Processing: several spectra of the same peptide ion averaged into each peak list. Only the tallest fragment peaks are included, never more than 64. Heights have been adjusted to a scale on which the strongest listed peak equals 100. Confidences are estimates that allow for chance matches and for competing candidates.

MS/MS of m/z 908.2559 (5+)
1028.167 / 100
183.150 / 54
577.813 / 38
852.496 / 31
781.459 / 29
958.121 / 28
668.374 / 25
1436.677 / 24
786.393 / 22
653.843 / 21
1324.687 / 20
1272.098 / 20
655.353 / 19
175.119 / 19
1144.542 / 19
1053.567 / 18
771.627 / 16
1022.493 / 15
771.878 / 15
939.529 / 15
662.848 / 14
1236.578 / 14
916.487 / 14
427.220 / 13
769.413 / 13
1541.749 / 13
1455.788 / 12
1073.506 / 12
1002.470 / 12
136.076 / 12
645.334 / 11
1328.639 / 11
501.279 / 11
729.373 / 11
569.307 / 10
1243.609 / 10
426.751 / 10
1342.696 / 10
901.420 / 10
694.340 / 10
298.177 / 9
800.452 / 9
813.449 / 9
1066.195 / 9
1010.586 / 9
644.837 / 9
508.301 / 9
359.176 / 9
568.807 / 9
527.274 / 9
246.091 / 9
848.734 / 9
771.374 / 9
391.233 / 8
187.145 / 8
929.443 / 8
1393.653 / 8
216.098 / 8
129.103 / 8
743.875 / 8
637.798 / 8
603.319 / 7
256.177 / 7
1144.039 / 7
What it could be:
  VRPDTVLASNTSTIPISELANALERPENFC[Carbamidomethyl]GMHFFNPVHR (90%)
Modifications: carbamidomethylation on C30; Molecular formula: C199H310N58O60S2; Calculated mass: 4536.2431 Da; Matched intensity: 60%; Cleavages seen: 19 of 39; Residues the ladder does not order: V1-R2, P3-T5, S12-T13, P15-I16, S17-E18, N21-A22, L23-H33, F35-N36, P37-H39
Identified fragments:
1028.167 y26^3
577.813 b11^2
852.496 b8
781.459 b7
958.121 y24^3
668.374 b6
1436.677 y24^2
1324.687 b13-18
1272.098 y21^2
175.119 y1
1144.542 y18^2 M+1
1053.567 b10
939.529 b9
662.848 b13-18^2
1236.578 y20^2
916.487 y7
427.220 internal PISE
769.413 y6
1541.749 y26^2
1455.788 b14
1328.639 y22^2
569.307 b5
426.751 b8^2
1342.696 b13
298.177 internal PIS
508.301 y4
359.176 internal FNP
568.807 b11-18^2
391.233 b7^2
216.098 internal NT
256.177 b2
1144.039 y18^2

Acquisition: Sample source (organism): Escherichia coli. Fragmentation by HCD.